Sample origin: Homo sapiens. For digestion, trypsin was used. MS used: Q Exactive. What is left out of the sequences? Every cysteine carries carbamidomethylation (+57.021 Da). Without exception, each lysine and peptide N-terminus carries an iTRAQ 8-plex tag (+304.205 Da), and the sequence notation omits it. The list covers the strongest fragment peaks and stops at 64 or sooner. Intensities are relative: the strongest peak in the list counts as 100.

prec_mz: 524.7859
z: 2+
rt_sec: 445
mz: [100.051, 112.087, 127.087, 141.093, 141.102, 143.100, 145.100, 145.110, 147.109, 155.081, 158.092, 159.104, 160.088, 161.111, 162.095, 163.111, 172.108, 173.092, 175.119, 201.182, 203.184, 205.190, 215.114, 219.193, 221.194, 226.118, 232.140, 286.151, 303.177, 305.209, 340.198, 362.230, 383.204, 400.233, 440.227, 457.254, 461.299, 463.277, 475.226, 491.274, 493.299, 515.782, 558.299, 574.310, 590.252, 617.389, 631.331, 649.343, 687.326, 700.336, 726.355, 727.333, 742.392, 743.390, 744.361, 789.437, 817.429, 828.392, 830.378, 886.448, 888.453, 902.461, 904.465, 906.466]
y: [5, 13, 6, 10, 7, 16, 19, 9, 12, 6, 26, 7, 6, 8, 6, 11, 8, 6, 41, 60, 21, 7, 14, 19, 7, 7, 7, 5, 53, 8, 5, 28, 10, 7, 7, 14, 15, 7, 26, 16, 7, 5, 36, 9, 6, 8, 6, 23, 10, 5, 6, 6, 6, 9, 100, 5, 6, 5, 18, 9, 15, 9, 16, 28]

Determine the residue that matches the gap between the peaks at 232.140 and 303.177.
With a residue mass of 71.037, alanine (A) matches the gap of 71.037.

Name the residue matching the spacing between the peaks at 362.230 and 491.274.
Here the gap is 129.044, a match for glutamate (E) with its residue mass of 129.043.

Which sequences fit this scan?
GETGPAGR
Confidence: 99%

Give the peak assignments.
303.177 [y3], 175.119 [y1], 558.299 [y6], 362.230 [b1], 158.092 [y1-NH3], 649.343 [b4], 491.274 [b2], 457.254 [y5], 215.114 [y2-NH3], 112.087 [immonium R-NH3], 383.204 [y4-NH3], 574.310 [b3-H2O], 463.277 [a2], 440.227 [y5-NH3], 400.233 [y4], 232.140 [y2], 226.118 [internal-GPA], 631.331 [b4-H2O], 817.429 [b6], 515.782 [parent-H2O++], 286.151 [y3-NH3], 789.437 [a6]

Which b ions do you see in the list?
b1, b2, b4 and b6.